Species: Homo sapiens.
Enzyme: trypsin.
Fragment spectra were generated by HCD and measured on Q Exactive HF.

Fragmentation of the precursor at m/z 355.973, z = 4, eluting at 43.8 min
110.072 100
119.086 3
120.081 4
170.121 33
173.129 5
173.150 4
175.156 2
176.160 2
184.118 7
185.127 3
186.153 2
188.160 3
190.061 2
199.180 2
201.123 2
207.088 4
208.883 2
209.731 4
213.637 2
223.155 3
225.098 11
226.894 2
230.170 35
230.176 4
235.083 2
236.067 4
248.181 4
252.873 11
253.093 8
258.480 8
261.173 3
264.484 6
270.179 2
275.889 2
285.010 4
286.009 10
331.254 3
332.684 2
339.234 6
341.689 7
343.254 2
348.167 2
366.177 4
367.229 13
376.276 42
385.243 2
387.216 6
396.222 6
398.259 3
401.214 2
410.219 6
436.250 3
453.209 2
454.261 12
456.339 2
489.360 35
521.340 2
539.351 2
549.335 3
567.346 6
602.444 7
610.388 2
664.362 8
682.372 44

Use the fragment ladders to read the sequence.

For precursor m/z 355.973 and charge 4+: neutral mass 1419.863 Da.

Series: y; read from: C-terminus; start: water plus a proton (19.018):
y1 376.276: +357.258 = K(+229.16)
y2 489.360: +113.084 = L/I
y3 602.444: +113.084 = L/I
Mass difference, last y ion to MH+: 818.43 = an unassigned stretch

b ions, from the N-terminus, starting at a proton (1.007):
b1 367.229: +366.222 = H with the terminal +229.16
b2 454.261: +87.032 = S
b3 567.346: +113.085 = L/I
b4 682.372: +115.026 = D

Given the precursor mass, the b ion at 682.372 and the y ion at 602.444 break bonds that are 137.06 apart: H

Match: (+229.16)-HSLDHLLK(+229.16), calculated mass 1419.860 Da. The ladders do not distinguish L from I.

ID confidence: secure, 99%
Peak labels: [(110.072, "imm(H)"), (173.129, "int. SL-CO"), (184.118, "b1 2+"), (201.123, "int. SL"), (225.098, "int. DH-CO"), (230.170, "cleaved tag"), (253.093, "int. DH"), (332.684, "b4-H2O 2+"), (339.234, "a1"), (341.689, "b4 2+"), (366.177, "int. LDH"), (367.229, "b1"), (376.276, "y1"), (401.214, "b5-H2O 2+"), (410.219, "b5 2+"), (436.250, "b2-H2O"), (453.209, "int. SLDH"), (454.261, "b2"), (489.360, "y2"), (539.351, "a3"), (549.335, "b3-H2O"), (567.346, "b3"), (602.444, "y3"), (664.362, "b4-H2O"), (682.372, "b4")]